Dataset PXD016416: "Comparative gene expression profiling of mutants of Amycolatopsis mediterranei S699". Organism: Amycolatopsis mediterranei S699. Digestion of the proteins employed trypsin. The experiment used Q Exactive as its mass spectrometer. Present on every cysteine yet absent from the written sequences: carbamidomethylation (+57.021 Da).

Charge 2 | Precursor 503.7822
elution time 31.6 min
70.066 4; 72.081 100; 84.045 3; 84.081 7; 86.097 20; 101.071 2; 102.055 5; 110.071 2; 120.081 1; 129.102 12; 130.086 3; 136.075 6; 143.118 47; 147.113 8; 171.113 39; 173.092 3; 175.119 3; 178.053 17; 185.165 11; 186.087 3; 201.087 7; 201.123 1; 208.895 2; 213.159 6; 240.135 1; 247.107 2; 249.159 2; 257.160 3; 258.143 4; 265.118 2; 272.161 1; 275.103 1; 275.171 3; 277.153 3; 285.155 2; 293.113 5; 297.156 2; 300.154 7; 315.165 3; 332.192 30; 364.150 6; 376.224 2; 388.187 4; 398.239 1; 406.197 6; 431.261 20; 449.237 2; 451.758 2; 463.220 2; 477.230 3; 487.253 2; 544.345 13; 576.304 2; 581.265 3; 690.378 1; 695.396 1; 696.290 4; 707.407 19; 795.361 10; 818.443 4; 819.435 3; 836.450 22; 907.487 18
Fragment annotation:
* 147.113 = y1+ +K
* 275.171 = y2+ +Q
* 332.192 = y3+ +G
* 431.261 = y4+ +V
* 544.345 = y5+ +L
* 707.407 = y6+ +Y
* 836.450 = y7+ +E
* 907.487 = y8+ +A
* 171.113 = b2+ +VA
* 300.154 = b3+ +E
* 463.220 = b4+ +Y
* 576.304 = b5+ +L
* 129.102 = y1-H2O+
* 130.086 = y1-NH3+
* 257.160 = y2-H2O+
* 258.143 = y2-NH3+
* 315.165 = y3-NH3+
* 690.378 = y6-NH3+
* 818.443 = y7-H2O+
* 143.118 = a2+
* 272.161 = a3+
* 173.092 = internal-AE-CO
* 185.165 = internal-LV-CO
* 186.087 = internal-GQ
* 201.087 = internal-AE
* 213.159 = internal-LV
* 249.159 = internal-YL-CO
* 265.118 = internal-EY-CO
* 275.103 = internal-EY-H2O
* 277.153 = internal-YL
* 285.155 = internal-VGQ
* 293.113 = internal-EY
* 364.150 = internal-AEY
* 376.224 = internal-YLV
* 388.187 = internal-EYL-H2O
* 398.239 = internal-LVGQ
* 406.197 = internal-EYL
* 72.081 = V immonium
* 84.045 = E-H2O immonium
* 84.081 = K-NH3 immonium
* 86.097 = L/I immonium
* 101.071 = Q immonium
* 102.055 = E immonium
* 136.075 = Y immonium
Putative peptide: VAEYLVGQK
Chance of being right: 99%
Next best: none
PTMs: none; Chemical formula: C46H75N11O14; Calculated mass: 1005.5495 Da; Bonds covered: 8 of 8; Precursor neutral mass: 1005.550 Da; Order not shown by the fragments: none